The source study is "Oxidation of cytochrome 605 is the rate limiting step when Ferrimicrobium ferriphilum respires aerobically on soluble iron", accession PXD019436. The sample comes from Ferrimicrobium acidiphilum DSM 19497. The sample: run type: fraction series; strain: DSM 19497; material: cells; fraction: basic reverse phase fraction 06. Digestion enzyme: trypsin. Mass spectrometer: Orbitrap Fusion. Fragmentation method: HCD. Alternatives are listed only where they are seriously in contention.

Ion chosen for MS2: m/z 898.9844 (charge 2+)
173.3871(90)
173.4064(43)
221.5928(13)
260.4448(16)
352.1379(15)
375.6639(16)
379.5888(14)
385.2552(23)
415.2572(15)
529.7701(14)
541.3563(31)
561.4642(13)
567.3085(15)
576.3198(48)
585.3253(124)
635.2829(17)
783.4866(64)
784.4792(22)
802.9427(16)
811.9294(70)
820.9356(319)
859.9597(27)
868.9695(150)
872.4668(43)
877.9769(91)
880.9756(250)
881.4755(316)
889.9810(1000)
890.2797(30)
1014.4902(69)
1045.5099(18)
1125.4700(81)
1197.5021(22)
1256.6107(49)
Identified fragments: y3 at 385.2552; y4 at 541.3563; y9-H2O++ at 576.3198; y9++ at 585.3253; y6 at 783.4866; b14++ at 811.9294; y7-NH3 at 881.4755; precursor-H2O++ at 889.9810; b9 at 1014.4902; b11 at 1256.6107
Proposed peptides:
- SVQVVDRDDLERPLR, 0.90
Molecular formula: C75H129N25O26; Calculated mass: 1795.9541 Da; Backbone bonds with an ion: 5 of 14; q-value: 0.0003; Measured neutral mass: 1795.954 Da